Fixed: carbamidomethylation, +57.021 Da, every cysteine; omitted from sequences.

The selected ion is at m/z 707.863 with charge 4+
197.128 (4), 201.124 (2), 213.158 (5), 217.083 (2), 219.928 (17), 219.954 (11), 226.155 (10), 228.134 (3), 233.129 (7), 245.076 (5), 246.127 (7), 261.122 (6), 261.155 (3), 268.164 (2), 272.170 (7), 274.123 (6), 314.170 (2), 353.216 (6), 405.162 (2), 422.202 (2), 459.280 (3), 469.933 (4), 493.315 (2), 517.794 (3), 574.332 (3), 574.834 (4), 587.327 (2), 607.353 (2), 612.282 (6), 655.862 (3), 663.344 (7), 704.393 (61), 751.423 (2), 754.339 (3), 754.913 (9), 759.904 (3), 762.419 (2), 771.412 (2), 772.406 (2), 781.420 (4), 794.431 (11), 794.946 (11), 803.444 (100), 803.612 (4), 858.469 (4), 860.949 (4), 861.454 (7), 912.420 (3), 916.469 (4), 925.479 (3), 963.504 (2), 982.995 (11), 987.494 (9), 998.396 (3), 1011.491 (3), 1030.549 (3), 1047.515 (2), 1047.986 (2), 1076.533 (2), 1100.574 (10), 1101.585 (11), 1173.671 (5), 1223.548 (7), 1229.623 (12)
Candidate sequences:
1) PKPVANQEDEDPTPYLFVSLEQRR	0.99
Share of listed intensity explained: 62%
Precursor neutral mass: 2827.423 Da
Residues the ladder does not order: P1-K2, P3-A5, F17-E21, Q22-R24
Assigned peaks: 197.128 is internal-PV; 201.124 is internal-SL; 217.083 is internal-ED-CO; 226.155 is b2; 233.129 is internal-PY-CO; 245.076 is internal-ED; 261.122 is internal-PY; 268.164 is internal-PVA; 459.280 is y3; 469.933 is y11(3+); 493.315 is b5; 517.794 is y8(2+); 574.332 is y9(2+); 574.834 is y9(2+)+i; 607.353 is b6; 612.282 is b11(2+); 655.862 is y10(2+); 704.393 is y11(2+); 754.913 is y12(2+); 771.412 is y6-NH3; 794.431 is y13-H2O(2+); 803.444 is y13(2+); 860.949 is y14(2+); 861.454 is y14(2+)+i; 916.469 is y15-H2O(2+); 925.479 is y15(2+); 982.995 is y16(2+); 1047.515 is y17(2+); 1223.548 is b11

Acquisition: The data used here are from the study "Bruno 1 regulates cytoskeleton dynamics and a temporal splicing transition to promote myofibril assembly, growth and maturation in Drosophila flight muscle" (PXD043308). Species of origin: Drosophila melanogaster. Digestion of the proteins employed trypsin. MS instrument: Q Exactive HF | fragmentation: HCD.